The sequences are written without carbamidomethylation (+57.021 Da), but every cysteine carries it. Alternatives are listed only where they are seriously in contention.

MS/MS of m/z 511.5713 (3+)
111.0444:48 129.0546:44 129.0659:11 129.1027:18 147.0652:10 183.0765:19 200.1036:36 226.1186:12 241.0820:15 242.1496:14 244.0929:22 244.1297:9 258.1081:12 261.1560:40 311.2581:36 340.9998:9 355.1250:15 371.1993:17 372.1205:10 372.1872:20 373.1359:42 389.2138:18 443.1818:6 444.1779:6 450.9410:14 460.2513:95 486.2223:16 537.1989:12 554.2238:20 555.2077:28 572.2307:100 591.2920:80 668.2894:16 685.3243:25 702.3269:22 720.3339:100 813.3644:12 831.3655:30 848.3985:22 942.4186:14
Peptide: AQNEEIQEMAQNK (confidence 99%)
Calculated monoisotopic mass: 1531.6937 Da
Precursor mass error: -1.0 ppm
Explained intensity: 75%
Protein match: Anterior gradient protein 3 (AGR3, Q8TD06)
Observed mass: 1531.692 Da
Stretches of unproven order: A1-Q2, N3-E5, N12-K13
Peaks accounted for: 129.1027 (y1-H2O), 183.0765 (b2-NH3), 200.1036 (b2), 242.1496 (internal IQ), 244.0929 (internal NE), 244.1297 (y2-NH3), 258.1081 (internal QE), 261.1560 (y2), 355.1250 (internal NEE-H2O), 372.1872 (y3-NH3), 373.1359 (internal NEE), 389.2138 (y3), 460.2513 (y4), 486.2223 (internal NEEI), 554.2238 (b5-H2O), 555.2077 (b5-NH3), 572.2307 (b5), 591.2920 (y5), 668.2894 (b6-NH3), 702.3269 (y6-H2O), 720.3339 (y6), 813.3644 (b7), 831.3655 (y7-NH3), 848.3985 (y7), 942.4186 (b8)

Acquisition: Sample source (organism): Homo sapiens. Fragment ions were generated by HCD.